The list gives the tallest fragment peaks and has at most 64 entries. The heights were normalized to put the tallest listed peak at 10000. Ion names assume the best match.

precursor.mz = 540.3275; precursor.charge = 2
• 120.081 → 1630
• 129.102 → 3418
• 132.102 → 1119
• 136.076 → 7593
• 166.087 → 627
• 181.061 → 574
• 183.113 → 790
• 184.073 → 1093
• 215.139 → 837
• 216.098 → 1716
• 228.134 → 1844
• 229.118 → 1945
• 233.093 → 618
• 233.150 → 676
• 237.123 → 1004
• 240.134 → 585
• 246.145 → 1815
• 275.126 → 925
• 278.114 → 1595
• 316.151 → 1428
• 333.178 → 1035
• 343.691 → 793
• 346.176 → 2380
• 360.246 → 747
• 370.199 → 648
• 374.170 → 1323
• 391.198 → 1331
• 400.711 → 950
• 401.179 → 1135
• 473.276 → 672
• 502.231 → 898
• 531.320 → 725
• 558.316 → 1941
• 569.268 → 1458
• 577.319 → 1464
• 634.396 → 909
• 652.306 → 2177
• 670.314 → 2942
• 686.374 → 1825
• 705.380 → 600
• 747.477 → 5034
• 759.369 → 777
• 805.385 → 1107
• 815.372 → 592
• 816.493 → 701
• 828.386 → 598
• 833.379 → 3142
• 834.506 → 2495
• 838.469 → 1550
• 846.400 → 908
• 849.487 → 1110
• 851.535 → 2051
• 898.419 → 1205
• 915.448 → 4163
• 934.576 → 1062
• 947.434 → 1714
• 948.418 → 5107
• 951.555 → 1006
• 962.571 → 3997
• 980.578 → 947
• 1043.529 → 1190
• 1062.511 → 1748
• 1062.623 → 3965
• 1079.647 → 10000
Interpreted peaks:
m/z 136.076: Y immonium
m/z 228.134: y2-H2O
m/z 229.118: y2-NH3
m/z 246.145: y2
m/z 316.151: y3-NH3
m/z 333.178: y3
m/z 473.276: b8-NH3²⁺
m/z 531.320: p-H2O²⁺
m/z 634.396: b5
m/z 747.477: b6
m/z 816.493: b7-H2O
m/z 834.506: b7
m/z 838.469: y7
m/z 934.576: a8
m/z 951.555: y8
m/z 962.571: b8
m/z 1079.647: p
Candidates, best first:
  KIKTYISQV (99%)
Elemental formula: C50H86N12O14
Monoisotopic mass: 1078.6386 Da
Mass error: +1.7 ppm
Matched intensity: 38%
Cleavages seen: 6 of 8
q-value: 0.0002
Protein match: Armadillo repeat-containing X-linked protein 1 (ARMCX1, Q9P291)
Taxon: Homo sapiens

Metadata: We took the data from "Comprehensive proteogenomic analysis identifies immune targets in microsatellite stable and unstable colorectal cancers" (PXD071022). Origin (species): Homo sapiens. Recorded for this sample: material: primary tumor tissue (colon); clinical group: colorectal adenocarcinoma; extract: HLA class I peptides (W6/32 immunoprecipitation). Digestion protocol: none (no protease). Instrument: Orbitrap Ascend.